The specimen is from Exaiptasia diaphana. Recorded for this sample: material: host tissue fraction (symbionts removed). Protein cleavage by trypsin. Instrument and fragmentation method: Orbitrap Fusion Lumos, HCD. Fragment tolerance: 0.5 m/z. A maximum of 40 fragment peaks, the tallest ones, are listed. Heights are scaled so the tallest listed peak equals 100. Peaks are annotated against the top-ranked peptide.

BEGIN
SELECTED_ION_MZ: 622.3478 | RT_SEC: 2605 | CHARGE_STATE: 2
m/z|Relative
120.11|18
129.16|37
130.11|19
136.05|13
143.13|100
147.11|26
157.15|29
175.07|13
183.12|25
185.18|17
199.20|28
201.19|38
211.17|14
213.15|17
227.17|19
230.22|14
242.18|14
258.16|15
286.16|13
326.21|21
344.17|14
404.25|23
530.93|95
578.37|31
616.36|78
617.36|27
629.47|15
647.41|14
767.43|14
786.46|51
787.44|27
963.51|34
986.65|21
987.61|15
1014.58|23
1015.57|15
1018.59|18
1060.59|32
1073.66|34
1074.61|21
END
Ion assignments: y1 at 147.11 | y5 at 629.47 | b2 at 201.19 | y1-H2O at 129.16 | y2-NH3 at 258.16 | b2-H2O at 183.12
Top candidate: ISDLE(cam)LQLQK
Confidence: less likely, 15%
Next best: ISD(cam)LELQLQK (less likely, 15%)
The doubt is over which residue is modified.